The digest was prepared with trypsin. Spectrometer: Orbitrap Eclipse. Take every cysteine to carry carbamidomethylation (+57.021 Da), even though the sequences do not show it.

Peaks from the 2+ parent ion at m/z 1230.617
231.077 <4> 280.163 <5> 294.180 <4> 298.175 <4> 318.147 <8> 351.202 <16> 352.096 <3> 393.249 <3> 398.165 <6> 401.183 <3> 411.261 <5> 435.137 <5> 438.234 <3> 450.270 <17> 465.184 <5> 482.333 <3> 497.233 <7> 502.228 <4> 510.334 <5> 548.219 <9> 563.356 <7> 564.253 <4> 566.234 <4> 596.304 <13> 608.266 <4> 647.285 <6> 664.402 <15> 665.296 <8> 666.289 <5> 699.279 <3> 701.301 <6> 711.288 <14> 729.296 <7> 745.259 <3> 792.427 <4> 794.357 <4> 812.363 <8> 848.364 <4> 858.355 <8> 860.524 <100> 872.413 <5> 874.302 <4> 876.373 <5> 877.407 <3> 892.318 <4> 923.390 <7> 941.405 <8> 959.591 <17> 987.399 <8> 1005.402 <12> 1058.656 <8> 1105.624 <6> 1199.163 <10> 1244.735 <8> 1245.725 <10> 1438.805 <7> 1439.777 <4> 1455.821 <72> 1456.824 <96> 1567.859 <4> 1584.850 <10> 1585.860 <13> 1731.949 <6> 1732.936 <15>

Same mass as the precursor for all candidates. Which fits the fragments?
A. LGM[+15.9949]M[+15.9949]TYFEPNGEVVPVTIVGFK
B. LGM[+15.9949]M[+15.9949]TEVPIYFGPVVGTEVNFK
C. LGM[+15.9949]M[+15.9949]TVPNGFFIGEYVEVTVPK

Answer: A (LGM[+15.9949]M[+15.9949]TYFEPNGEVVPVTIVGFK).

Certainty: 99%
Peak identities: 294.18 y2; 351.20 y3; 450.27 y4; 563.36 y5; 664.40 y6; 860.52 y8; 959.59 y9; 1058.66 y10; 1244.74 y12; 1455.82 y14; 1584.85 y15; 1731.95 y16; 318.15 b3; 465.18 b4; 566.23 b5; 729.30 b6; 876.37 b7; 1005.40 b8; 1438.81 y14-NH3; 401.18 b4-CH4SO; 548.22 b5-H2O; 665.30 b6-CH4SO; 711.29 b6-H2O; 812.36 b7-CH4SO; 858.36 b7-H2O; 941.41 b8-CH4SO; 987.40 b8-H2O; 701.30 a6; 848.36 a7; 280.16 internal PVT-H2O; 298.18 internal PVT; 398.17 internal EPNG; 411.26 internal PVTI; 497.23 internal PNGEV; 596.30 internal PNGEVV; 1456.82 y14 iso1; 1585.86 y15 iso1